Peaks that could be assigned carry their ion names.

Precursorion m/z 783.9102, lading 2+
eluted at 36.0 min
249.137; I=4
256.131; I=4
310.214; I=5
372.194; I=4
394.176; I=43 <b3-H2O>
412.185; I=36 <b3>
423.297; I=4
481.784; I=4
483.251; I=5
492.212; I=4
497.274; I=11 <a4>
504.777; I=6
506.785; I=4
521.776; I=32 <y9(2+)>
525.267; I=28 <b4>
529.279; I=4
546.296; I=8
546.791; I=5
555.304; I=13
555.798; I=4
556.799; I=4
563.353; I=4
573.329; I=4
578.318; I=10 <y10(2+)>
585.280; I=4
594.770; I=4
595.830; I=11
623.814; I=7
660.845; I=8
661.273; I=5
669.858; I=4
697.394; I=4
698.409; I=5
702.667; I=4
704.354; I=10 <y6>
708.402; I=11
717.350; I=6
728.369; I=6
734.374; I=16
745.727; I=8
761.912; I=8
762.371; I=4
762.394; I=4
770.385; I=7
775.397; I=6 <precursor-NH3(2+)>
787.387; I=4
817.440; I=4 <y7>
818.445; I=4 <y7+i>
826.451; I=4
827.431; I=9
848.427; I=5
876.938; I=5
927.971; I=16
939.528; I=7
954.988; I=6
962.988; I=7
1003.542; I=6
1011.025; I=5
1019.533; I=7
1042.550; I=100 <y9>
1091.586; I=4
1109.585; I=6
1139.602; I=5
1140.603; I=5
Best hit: FTYLPQISENINK, probability 90%
Modifications: none; Chemical formula: C72H111N17O22; Monoisotopic mass: 1565.8090 Da; Error: -2.0 ppm; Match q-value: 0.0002

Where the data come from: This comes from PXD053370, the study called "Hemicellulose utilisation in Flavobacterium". Sampled organism(s): Flavobacterium sp. F52. The sample: strain: DSM2064 (UW101); material: whole cells; medium: minimal A medium with xyloglucan. Enzyme used for proteolysis: trypsin. Spectra from Orbitrap Fusion.